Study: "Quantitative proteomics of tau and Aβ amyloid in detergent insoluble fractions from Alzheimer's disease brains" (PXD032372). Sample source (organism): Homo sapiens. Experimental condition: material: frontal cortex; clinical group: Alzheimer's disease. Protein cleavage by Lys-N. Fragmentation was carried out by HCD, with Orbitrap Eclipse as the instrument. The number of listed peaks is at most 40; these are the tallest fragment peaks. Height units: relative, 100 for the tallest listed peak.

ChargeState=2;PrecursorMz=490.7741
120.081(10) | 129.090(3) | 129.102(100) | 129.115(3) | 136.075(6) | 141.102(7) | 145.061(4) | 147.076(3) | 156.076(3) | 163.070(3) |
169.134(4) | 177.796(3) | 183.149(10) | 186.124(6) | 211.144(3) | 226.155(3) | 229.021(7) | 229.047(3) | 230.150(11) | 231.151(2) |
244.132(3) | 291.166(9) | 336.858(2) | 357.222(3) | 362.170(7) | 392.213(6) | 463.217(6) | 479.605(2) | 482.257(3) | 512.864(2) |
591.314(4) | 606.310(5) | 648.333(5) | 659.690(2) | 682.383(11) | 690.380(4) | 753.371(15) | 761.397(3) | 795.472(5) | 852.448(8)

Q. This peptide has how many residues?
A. 9 amino acid residues.

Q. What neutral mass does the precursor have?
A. Multiplying (m/z − 1.00728) by 2 gives a neutral mass of 979.534 Da.

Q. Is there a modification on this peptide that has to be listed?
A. No.

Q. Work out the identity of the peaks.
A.
* 753.371 = y7
* 120.081 = imm. F
* 291.166 = y3
* 852.448 = y8
* 362.170 = int VFD
* 392.213 = y4
* 463.217 = int FDVT
* 606.310 = y6
* 690.380 = b6
* 145.061 = y2-18
* 482.257 = precursor-17^2+
* 357.222 = b3-18
* 163.070 = y2
* 211.144 = b2-17

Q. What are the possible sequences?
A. KVFDVTKGS
Conf.: confident, 99%

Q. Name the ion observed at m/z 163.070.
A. m/z 163.070 is labelled y2, which refers to the last 2 residues (GS), charge 1+.

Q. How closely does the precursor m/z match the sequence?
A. The expected m/z is 490.7742, making the error -0.2 ppm.

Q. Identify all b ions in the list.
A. b6.